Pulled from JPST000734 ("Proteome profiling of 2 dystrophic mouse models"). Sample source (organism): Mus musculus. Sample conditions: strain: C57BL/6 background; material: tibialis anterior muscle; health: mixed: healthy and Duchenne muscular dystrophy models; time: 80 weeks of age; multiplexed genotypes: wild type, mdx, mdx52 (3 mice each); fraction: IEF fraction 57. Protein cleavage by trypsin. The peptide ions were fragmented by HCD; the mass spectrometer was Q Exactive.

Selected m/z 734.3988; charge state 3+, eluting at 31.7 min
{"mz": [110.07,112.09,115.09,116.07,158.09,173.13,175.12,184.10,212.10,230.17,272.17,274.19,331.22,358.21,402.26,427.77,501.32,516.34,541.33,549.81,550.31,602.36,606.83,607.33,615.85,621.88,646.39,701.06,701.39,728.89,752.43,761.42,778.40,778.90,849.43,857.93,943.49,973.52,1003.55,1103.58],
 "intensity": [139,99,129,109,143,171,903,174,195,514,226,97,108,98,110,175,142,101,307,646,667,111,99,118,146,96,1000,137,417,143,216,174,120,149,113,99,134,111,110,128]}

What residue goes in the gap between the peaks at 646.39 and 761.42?
The gap comes to 115.03. The residue that fits is aspartate (D), residue mass 115.03.

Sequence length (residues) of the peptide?
The peptide has 17 residues.

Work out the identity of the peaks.
175.12 -> y(1)+, 274.19 -> y(2)+, 646.39 -> y(6)+, 761.42 -> y(7)+, 1103.58 -> y(9)+, 331.22 -> b(1)+, 402.26 -> b(2)+, 549.81 -> b(8)++, 606.83 -> b(9)++, 778.40 -> b(11)++, 158.09 -> y(1)-NH3+, 358.21 -> y(3)-NH3+, 541.33 -> b(3)-NH3+, 752.43 -> b(5)-NH3+, 212.10 -> internal PN, 112.09 -> imm(R-NH3), 230.17 -> cleaved tag, 550.31 -> b(8)++ isotope, 607.33 -> b(9)++ isotope, 778.90 -> b(11)++ isotope

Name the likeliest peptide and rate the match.
1. (tmt)-TARPNITDNK(succ)DGTITVR - very likely

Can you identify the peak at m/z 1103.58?
What appears at m/z 1103.58 is y(9)+, namely the last 9 residues (NKDGTITVR), charge 1+.

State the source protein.
Filamin-C (Flnc, Q8VHX6), residues 1810 to 1826.